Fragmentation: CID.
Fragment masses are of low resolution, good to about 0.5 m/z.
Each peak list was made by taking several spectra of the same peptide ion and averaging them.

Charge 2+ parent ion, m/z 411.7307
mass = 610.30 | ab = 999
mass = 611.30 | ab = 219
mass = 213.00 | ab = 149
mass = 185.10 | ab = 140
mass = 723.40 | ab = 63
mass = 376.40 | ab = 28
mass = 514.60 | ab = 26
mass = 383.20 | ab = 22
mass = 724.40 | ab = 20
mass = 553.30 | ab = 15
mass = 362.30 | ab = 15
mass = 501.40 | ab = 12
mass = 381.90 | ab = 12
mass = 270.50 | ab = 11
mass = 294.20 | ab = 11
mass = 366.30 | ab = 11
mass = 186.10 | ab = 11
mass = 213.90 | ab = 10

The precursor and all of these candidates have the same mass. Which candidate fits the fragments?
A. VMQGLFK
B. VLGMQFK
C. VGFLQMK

(B)
Per candidate, the matched b and y ions number 3 for A, 7 for B and 2 for C.

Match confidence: 98%
Assignments: a2 (185.10), b2 (213.00), y2 (294.20), b4-H2O (383.20), y5 (610.30), y5 isotope (611.30), y6 (723.40), y6 isotope (724.40)